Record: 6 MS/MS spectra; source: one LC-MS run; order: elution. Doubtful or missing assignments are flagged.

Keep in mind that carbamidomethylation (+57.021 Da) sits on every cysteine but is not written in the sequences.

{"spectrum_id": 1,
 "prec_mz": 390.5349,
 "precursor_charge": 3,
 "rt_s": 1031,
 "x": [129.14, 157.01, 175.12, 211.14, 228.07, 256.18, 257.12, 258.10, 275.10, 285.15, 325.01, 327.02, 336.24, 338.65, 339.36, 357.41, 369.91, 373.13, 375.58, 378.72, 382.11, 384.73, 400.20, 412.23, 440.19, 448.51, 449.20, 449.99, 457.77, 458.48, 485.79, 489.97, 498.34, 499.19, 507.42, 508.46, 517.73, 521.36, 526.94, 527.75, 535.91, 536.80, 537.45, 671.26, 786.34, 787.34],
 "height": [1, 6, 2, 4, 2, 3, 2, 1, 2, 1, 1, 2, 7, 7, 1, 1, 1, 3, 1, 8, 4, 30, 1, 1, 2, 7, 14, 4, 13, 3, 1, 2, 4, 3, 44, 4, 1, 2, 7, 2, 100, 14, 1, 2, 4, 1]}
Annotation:
  671.26 y6
  336.24 y6^2
  786.34 y7 +N[Deamidated]
  457.77 y8^2 +Q
  507.42 y9^2 +V
  338.65 y9^3
  535.91 y10^2 +G
  157.01 b2 +VG
  256.18 b3 +V
  498.34 y9-H2O^2
  228.07 a3
  449.20 y8-NH3^2 or y8-H2O^2
  787.34 y7 isotope
Match: VGVQN[Deamidated]GTTHQK, 0.98
Modifications: deamidation on N5
Chemical formula: C48H80N16O18
Calculated mass: 1168.5837 Da
Backbone bonds with an ion: 5 of 10
Taxon: Escherichia coli
Order not fixed by the main ion series: G6-K11

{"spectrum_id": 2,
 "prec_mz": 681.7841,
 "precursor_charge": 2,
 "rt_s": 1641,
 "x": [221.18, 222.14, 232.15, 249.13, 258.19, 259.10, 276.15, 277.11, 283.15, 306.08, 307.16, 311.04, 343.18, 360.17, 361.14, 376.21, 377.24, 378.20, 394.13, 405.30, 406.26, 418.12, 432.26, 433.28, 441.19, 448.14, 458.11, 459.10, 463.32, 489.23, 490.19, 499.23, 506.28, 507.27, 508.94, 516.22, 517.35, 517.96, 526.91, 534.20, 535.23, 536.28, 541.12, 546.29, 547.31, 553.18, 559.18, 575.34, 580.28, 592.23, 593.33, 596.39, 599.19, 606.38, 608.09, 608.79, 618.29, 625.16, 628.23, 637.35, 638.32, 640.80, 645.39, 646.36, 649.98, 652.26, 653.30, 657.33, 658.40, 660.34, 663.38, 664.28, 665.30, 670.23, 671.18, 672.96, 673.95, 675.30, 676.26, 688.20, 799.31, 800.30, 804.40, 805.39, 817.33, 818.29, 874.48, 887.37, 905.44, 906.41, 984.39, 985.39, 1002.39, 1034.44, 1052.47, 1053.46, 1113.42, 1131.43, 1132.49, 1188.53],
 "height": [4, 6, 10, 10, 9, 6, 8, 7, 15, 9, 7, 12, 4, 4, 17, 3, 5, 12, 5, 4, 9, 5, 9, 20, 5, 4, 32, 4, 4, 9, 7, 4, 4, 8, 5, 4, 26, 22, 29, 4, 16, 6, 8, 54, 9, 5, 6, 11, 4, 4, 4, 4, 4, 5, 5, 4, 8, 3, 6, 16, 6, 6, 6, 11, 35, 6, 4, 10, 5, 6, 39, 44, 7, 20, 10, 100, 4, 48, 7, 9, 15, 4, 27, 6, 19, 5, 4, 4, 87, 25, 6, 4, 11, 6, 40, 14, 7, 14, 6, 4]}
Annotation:
  232.15 y2 +GR
  361.14 y3 +E
  489.23 y4 +Q
  546.29 y5 +G
  675.30 y6 +E
  804.40 y7 +E
  905.44 y8 +T
  1052.47 y9 +M[Oxidation]
  526.91 y9^2
  311.04 b2 +FY
  458.11 b3 +M[Oxidation]
  559.18 b4 +T
  688.20 b5 +E
  817.33 b6 +E
  874.48 b7 +G
  1002.39 b8 +Q
  1131.43 b9 +E
  1188.53 b10 +G
  343.18 y3-H2O
  657.33 y6-H2O
  887.37 y8-H2O
  1034.44 y9-H2O
  670.23 b5-H2O
  799.31 b6-H2O
  984.39 b8-H2O
  1113.42 b9-H2O
  283.15 a2
  660.34 a5
  672.96 parent-H2O^2
  459.10 b3 isotope
  547.31 y5 isotope
  671.18 b5-H2O isotope
  676.26 y6 isotope
  800.30 b6-H2O isotope
  805.39 y7 isotope
  818.29 b6 isotope
  906.41 y8 isotope
  1053.46 y9 isotope
  1132.49 b9 isotope
Match: FYM[Oxidation]TEEGQEGR, 0.99
Modifications: oxidation on M3
Chemical formula: C57H83N15O22S
Calculated mass: 1361.5558 Da
Backbone bonds with an ion: 9 of 10
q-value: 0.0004
Taxon: Escherichia coli
Order not fixed by the main ion series: F1-Y2

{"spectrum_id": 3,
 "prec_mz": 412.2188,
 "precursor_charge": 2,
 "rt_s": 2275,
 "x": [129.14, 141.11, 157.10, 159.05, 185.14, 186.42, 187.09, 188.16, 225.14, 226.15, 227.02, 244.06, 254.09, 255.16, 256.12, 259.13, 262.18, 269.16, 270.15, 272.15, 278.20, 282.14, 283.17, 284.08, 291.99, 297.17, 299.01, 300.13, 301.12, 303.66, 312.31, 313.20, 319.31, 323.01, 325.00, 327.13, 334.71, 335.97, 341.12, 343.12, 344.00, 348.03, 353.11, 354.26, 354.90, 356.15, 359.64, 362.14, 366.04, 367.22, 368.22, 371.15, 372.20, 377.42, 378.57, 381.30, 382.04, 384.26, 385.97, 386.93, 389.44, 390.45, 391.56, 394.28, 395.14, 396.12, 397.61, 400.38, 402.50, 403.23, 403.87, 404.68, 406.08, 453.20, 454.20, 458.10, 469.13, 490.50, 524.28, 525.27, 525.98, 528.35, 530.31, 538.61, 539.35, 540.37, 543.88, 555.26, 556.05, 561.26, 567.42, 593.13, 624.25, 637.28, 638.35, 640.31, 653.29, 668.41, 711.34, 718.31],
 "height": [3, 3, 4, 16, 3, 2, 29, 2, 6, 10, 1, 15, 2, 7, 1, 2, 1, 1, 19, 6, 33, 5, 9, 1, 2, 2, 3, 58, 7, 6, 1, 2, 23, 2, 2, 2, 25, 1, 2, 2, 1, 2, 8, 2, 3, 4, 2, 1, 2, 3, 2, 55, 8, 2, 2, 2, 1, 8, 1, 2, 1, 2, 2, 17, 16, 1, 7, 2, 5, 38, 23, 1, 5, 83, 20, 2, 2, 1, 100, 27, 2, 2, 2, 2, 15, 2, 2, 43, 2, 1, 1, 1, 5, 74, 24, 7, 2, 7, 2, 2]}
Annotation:
  356.15 y3 +HIS
  453.20 y4 +P
  524.28 y5 +A
  637.28 y6 +L
  319.31 y6^2
  187.09 b2 +DA
  300.13 b3 +L
  371.15 b4 +A
  282.14 b3-H2O
  353.11 b4-H2O
  159.05 a2
  272.15 a3
  403.23 parent-H2O^2
  354.26 b4-H2O isotope
  372.20 b4 isotope
  454.20 y4 isotope
  525.27 y5 isotope
  638.35 y6 isotope
Match: DALAPHIS, 0.99
Modifications: none
Chemical formula: C36H58N10O12
Calculated mass: 822.4236 Da
Backbone bonds with an ion: 4 of 7
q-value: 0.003
Taxon: Escherichia coli
Order not fixed by the main ion series: D1-A2, H6-S8

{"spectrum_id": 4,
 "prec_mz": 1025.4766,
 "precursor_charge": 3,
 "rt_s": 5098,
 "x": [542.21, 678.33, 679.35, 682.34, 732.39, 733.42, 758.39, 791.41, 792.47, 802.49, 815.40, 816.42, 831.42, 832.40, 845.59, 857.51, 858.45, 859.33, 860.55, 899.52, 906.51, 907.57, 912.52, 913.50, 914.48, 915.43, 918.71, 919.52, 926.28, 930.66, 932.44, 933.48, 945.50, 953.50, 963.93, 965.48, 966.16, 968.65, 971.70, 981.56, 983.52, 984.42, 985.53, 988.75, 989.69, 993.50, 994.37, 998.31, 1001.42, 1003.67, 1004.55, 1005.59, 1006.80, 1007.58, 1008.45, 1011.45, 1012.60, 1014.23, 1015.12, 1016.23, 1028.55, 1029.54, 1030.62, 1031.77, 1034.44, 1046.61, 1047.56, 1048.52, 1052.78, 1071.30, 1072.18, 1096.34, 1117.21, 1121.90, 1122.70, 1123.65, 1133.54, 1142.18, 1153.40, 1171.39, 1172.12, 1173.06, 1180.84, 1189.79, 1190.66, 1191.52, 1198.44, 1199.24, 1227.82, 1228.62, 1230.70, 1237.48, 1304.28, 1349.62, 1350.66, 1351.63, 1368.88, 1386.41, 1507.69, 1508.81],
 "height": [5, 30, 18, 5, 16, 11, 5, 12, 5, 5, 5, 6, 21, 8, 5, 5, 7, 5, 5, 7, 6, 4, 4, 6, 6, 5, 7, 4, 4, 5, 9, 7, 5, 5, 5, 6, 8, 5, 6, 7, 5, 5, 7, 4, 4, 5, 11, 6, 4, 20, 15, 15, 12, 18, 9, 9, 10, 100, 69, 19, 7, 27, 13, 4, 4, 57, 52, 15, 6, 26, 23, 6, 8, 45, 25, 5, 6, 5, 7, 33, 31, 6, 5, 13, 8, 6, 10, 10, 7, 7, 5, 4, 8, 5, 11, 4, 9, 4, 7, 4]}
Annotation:
  678.33 y5
  791.41 y6 +L
  906.51 y7 +D
  993.50 y8 +S
  965.48 y16^2
  1014.23 y17^2 +P
  1071.30 y18^2 +N
  1121.90 y19^2 +T
  1171.39 y20^2 +V
  732.39 b6
  831.42 b7 +V
  932.44 b8 +T
  1046.61 b9 +N
  1198.44 b21^2
  1028.55 b9-H2O
  1029.54 b9-NH3
  679.35 y5 isotope
  792.47 y6 isotope
  832.40 b7 isotope
  907.57 y7 isotope
  1030.62 b9-NH3 isotope
Match: VQYDLIVTNPPYVDAEDM[Oxidation]SDLPNEYR at M+2, 0.50; or VQYDLIVTN[Deamidated]PPYVDAEDM[Oxidation]SDLPNEYR at M+1, 0.40
The extra dalton could be deamidation or an isotope peak.
Taxon: Escherichia coli

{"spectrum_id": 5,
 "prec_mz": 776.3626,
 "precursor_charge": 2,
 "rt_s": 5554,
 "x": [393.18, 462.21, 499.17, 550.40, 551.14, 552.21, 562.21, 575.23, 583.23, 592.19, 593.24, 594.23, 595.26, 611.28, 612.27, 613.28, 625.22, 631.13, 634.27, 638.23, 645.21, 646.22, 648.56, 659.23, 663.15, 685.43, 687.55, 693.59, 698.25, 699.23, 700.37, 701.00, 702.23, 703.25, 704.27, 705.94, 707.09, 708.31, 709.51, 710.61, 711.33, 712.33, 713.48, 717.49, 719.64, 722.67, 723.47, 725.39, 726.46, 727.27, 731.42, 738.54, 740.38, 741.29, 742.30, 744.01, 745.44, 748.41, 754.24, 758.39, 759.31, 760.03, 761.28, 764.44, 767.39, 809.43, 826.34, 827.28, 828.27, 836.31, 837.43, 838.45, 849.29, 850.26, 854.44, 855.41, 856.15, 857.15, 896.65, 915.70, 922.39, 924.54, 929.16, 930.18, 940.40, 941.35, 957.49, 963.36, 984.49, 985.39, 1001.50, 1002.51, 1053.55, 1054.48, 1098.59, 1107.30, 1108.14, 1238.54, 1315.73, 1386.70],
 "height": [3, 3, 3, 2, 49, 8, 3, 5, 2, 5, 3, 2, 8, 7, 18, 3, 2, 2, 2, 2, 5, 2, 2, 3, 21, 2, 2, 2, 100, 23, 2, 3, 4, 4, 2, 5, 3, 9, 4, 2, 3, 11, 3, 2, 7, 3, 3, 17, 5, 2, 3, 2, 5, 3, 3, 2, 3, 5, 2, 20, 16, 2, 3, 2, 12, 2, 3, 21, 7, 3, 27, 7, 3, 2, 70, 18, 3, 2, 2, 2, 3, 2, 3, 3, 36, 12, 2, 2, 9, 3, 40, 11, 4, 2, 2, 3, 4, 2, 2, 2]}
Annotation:
  551.14 y5
  698.25 y6 +F
  827.28 y7 +E
  940.40 y8 +L
  499.17 b5
  612.27 b6 +L
  725.39 b7 +L
  854.44 b8 +E
  1001.50 b9 +F
  1098.59 b10 +P
  1315.73 b12 +GC
  1386.70 b13 +A
  922.39 y8-H2O
  595.26 b6-NH3
  708.31 b7-NH3
  837.43 b8-NH3
  984.49 b9-NH3
  767.39 parent-H2O^2
  552.21 y5 isotope
  613.28 b6 isotope
  699.23 y6 isotope
  709.51 b7-NH3 isotope
  726.46 b7 isotope
  828.27 y7 isotope
  838.45 b8-NH3 isotope
  855.41 b8 isotope
  941.35 y8 isotope
  985.39 b9-NH3 isotope
  1002.51 b9 isotope
Match: ALENALLEFPGCAM[Oxidation], 0.99
Modifications: oxidation on M14
Chemical formula: C67H106N16O22S2
Calculated mass: 1550.7109 Da
Backbone bonds with an ion: 8 of 13
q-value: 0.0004
Taxon: Escherichia coli
Order not fixed by the main ion series: A1-A5, G11-C12

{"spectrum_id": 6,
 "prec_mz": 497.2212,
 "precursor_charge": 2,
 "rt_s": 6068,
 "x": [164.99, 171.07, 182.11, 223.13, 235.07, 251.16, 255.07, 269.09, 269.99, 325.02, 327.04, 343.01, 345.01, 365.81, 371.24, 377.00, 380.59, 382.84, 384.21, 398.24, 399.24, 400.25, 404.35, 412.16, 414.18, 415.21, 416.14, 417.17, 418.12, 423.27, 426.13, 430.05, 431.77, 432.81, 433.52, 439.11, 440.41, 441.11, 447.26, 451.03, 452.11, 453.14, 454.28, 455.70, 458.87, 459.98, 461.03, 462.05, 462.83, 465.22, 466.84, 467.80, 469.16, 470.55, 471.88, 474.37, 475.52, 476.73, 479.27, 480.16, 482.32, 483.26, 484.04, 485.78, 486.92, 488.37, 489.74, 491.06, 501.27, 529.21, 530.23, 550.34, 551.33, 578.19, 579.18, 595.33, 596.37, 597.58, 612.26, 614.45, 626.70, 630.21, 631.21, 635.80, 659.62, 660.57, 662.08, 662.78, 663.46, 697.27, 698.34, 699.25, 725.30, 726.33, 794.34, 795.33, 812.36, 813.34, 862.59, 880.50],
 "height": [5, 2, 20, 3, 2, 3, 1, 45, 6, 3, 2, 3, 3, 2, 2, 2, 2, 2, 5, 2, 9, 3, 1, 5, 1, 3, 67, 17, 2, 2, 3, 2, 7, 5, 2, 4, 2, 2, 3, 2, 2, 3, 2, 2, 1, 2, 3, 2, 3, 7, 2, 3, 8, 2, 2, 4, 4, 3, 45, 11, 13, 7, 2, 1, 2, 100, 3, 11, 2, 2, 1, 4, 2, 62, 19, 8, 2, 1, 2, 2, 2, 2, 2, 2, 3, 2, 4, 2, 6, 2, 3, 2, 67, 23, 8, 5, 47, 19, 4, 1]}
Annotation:
  182.11 y1 +Y
  269.09 y2 +S
  416.14 y3 +F
  529.21 y4 +I
  465.22 b3 +WDY
  578.19 b4 +I
  725.30 b5 +F
  812.36 b6 +S
  251.16 y2-H2O
  794.34 b6-H2O
  488.37 parent-H2O^2
  417.17 y3 isotope
  579.18 b4 isotope
  726.33 b5 isotope
  813.34 b6 isotope
Match: WDYIFSY, 0.90
Modifications: none
Chemical formula: C51H60N8O13
Calculated mass: 992.4280 Da
Backbone bonds with an ion: 4 of 6
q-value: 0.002
Taxon: Escherichia coli
Order not fixed by the main ion series: W1-Y3

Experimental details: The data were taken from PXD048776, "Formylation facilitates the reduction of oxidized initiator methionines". Sample organism: Escherichia coli. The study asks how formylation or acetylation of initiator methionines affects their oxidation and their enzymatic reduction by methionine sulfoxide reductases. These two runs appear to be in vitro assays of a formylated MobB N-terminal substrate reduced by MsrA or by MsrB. Conditions of this sample: method: C18 nanoLC, Orbitrap Fusion Lumos, positive mode, DDA CID. The sample was digested using trypsin. Peptide fragmentation: CID. The fragment scans are low resolution (about ±0.5 m/z).